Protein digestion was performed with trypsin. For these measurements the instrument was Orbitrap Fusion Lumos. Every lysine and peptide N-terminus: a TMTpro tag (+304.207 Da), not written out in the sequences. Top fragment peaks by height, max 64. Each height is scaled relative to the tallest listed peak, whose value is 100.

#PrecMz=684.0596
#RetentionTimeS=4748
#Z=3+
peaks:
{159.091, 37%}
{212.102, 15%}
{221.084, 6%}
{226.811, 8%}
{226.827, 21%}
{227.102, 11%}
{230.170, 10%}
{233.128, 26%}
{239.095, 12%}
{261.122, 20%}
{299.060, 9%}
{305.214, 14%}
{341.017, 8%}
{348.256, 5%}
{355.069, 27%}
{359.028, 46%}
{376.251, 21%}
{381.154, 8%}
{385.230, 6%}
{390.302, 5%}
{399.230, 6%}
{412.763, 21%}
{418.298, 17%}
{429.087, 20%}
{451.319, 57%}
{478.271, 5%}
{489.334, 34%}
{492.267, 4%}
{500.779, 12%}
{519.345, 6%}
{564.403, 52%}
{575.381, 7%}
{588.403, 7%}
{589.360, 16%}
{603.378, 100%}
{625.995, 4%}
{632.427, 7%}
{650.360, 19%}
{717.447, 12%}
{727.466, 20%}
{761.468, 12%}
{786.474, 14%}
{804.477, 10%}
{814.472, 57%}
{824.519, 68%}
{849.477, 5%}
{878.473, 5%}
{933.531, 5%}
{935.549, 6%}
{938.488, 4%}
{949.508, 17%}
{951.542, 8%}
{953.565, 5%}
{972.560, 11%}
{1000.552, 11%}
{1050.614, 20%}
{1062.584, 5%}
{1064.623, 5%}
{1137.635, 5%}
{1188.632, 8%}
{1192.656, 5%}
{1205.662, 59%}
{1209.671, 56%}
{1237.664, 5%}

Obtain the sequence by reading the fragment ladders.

At charge 3+, a precursor m/z of 684.0596 gives a neutral mass of 2049.157 Da.

y ions: C-terminus first, starting mass water plus a proton (19.018):
y1 451.319: +432.301 = K(+304.21)
y2 564.403: +113.084 = L/I
y3 727.466: +163.063 = Y
y4 824.519: +97.053 = P
y5 953.565: +129.046 = E
y6 1050.614: +97.049 = P
Whole peptide (MH+) minus the last y ion: 999.55 = unidentified residues

The b ions, taken from the N-terminus, build up from a proton (1.007):
b1 376.251: +375.244 = A with the terminal +304.21
b2 489.334: +113.083 = L/I
b3 603.378: +114.044 = N
b5 814.472: +211.094 = a gap that fits N + P (order open)
b6 1000.552: +186.080 = W

Result: ALN(211.094 Da)WPEPYLK, incomplete where a mass is shown. Mass does not tell L from I, so L stands for either.

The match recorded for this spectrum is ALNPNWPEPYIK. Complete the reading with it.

- PN: calculated 211.096, observed 211.094
Total: 2049.154 Da calculated, 2049.157 Da from the precursor.

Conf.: confident
Fragment assignments:
immonium W: 159.091
int. NP: 212.102
int. PE: 227.102
int. PY-28: 233.128
int. PY: 261.122
cleaved tag: 305.214
a1: 348.256
b1: 376.251
y4^2: 412.763
y1: 451.319
b2: 489.334
y2: 564.403
a3: 575.381
b3: 603.378
y3: 727.466
a5: 786.474
b5: 814.472
y4: 824.519
y5-18: 935.549
y5: 953.565
a6: 972.560
b6: 1000.552
y6: 1050.614
Likely interfering peptide: LAVESFLQR, charge 2, m/z 683.90; its peaks: b3 588.403, y5 650.360, b4 717.447, b5 804.477, y7 878.473, y8 949.508, b6 951.542, b7 1064.623